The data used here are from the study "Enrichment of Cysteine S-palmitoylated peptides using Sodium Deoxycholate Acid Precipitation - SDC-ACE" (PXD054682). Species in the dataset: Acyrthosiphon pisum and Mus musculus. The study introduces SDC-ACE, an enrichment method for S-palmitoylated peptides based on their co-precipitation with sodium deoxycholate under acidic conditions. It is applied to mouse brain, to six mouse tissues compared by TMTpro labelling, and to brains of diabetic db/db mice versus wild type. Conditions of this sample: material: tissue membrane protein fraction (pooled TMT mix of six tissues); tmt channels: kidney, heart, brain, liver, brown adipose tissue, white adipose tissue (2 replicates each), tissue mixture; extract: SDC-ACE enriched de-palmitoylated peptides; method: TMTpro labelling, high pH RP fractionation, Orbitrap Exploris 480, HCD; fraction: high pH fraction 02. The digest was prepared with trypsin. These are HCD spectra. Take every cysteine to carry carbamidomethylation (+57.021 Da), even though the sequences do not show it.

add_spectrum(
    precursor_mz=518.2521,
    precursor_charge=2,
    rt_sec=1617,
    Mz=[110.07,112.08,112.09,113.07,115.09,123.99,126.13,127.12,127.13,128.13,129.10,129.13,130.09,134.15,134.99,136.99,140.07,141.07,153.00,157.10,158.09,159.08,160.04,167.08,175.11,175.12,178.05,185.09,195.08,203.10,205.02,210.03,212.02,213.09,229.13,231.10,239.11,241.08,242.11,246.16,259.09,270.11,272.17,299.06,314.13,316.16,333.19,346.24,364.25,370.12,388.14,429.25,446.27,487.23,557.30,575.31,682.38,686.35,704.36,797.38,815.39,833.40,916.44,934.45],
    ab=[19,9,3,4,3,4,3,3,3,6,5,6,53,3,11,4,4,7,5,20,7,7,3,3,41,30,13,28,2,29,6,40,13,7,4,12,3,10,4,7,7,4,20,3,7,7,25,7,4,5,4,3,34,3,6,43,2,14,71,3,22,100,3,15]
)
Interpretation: TTEEELSAR, 0.99
Molecular formula: C41H70N12O19
Calculated mass: 1034.4880 Da
Precursor mass error: +1.6 ppm
Share of listed intensity explained: 65%
Bond coverage: 8 of 8
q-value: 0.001
Protein's organism: Mus musculus
Precursor neutral mass: 1034.490 Da
Order not fixed by the main ion series: none
Peak labels: 112.09 = immonium R-17; 141.07 = int. SA-18; 158.09 = y1-17; 159.08 = int. SA; 175.11 = a2; 175.12 = y1; 185.09 = b2-18; 203.10 = b2; 213.09 = int. TE-18; 229.13 = y2-17; 231.10 = int. TE; 241.08 = int. EE-18; 246.16 = y2; 259.09 = int. EE; 314.13 = b3-18; 316.16 = y3-17; 333.19 = y3; 370.12 = int. EEE-18; 388.14 = int. EEE; 429.25 = y4-17; 446.27 = y4; 557.30 = y5-18; 575.31 = y5; 686.35 = y6-18; 704.36 = y6; 815.39 = y7-18; 833.40 = y7; 916.44 = y8-18; 934.45 = y8